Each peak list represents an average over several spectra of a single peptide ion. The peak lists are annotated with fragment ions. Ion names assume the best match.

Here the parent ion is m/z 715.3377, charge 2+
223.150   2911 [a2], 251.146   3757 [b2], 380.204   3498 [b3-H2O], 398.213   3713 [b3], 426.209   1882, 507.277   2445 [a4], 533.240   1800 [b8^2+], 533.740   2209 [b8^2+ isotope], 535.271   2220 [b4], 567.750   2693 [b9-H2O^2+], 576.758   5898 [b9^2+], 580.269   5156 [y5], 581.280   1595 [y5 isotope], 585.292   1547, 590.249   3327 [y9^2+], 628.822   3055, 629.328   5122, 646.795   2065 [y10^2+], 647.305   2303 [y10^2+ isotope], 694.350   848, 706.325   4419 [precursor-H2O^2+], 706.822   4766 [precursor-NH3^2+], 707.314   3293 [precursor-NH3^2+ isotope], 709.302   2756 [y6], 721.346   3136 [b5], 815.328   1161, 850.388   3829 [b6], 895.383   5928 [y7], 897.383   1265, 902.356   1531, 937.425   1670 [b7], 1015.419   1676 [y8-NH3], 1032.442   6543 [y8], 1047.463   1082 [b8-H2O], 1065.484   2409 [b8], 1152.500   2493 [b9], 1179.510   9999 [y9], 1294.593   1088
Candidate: HLFHWESQSMK
Chance of being right: 0.99
Also possible: none in contention
Molecular formula: C65H92N18O17S

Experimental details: Species: Zea mays. Fragmentation was done with CID.